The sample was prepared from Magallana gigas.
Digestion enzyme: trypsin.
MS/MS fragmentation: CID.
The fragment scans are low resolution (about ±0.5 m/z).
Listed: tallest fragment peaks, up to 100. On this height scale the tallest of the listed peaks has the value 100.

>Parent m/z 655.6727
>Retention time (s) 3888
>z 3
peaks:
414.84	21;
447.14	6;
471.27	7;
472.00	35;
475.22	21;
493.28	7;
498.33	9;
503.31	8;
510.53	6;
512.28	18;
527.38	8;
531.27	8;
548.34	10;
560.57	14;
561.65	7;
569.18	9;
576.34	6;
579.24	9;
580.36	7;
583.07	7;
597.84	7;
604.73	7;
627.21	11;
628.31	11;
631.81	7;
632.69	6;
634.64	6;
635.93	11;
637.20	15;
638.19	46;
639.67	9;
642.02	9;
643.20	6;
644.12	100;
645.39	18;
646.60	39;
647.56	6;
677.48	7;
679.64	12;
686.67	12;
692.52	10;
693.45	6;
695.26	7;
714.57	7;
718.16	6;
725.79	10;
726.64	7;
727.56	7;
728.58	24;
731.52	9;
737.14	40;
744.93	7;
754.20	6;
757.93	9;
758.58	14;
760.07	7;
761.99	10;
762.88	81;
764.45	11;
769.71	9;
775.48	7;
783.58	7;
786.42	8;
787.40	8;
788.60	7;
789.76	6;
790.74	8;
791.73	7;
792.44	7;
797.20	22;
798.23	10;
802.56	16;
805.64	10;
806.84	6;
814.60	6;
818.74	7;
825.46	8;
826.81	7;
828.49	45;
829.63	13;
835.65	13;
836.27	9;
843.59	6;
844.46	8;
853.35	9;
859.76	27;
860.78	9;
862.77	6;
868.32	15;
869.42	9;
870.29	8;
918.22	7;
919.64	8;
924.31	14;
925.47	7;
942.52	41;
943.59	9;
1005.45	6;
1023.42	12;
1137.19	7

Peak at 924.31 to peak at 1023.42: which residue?
Spacing 99.11 -> valine (V), residue mass 99.07.

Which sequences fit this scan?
{"ETYVTTDNVNPNLMLLK": 0.99}

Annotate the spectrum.
414.84 [y7++], 472.00 [y8++], 475.22 [b4-H2O+], 493.28 [b4+], 512.28 [b9++], 569.18 [b10++], 635.93 [y11++], 686.67 [y12++], 695.26 [b6+], 731.52 [y6+ or b13++], 737.14 [y13++], 786.42 [y14++], 828.49 [y7+], 829.63 [y7+ 13C], 853.35 [b15++], 868.32 [y15++], 924.31 [b8+], 925.47 [b8+ 13C], 942.52 [y8+], 943.59 [y8+ 13C], 1023.42 [b9+]

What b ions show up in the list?
b4, b6, b8, b9, b10 and b15.

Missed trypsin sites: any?
No missed cleavages.